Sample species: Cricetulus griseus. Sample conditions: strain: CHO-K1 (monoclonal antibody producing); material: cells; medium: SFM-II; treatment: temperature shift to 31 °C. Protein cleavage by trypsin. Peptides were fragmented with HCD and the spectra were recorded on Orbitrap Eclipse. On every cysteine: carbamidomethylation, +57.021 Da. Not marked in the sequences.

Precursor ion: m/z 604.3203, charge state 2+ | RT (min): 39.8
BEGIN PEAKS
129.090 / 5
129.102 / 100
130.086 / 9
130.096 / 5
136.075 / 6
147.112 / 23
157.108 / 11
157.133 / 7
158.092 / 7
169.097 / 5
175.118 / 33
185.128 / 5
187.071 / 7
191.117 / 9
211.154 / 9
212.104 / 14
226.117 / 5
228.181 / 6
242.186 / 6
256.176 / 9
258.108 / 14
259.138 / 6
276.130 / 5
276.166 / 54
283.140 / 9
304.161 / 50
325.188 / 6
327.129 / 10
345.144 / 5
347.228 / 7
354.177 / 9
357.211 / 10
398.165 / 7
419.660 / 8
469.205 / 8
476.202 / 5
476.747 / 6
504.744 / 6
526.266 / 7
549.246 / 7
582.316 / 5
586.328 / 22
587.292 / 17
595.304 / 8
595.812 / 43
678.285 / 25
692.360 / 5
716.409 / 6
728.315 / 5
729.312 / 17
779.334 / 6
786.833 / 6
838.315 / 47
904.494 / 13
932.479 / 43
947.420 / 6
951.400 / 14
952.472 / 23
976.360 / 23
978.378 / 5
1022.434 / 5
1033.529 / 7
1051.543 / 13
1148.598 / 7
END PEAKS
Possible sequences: {"RVPYSLSETR": "99%"}
Theoretical neutral mass: 1206.6357 Da; Precursor mass error: -8.0 ppm; Cleavages seen: 6 of 9; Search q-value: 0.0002; Measured neutral mass: 1206.626 Da; Residues the ladder does not order: P3-Y4, S5-L6, S7-E8
Fragment annotation: 136.075 [Y immonium]; 157.108 [y1-H2O]; 158.092 [y1-NH3]; 175.118 [y1]; 228.181 [a2]; 256.176 [b2]; 259.138 [y2-NH3]; 276.166 [y2]; 476.747 [y8^2]; 526.266 [y9^2]; 595.812 [p-NH3^2]; 692.360 [y6]; 716.409 [b6]; 932.479 [b8]; 952.472 [y8]; 1033.529 [b9]; 1051.543 [y9]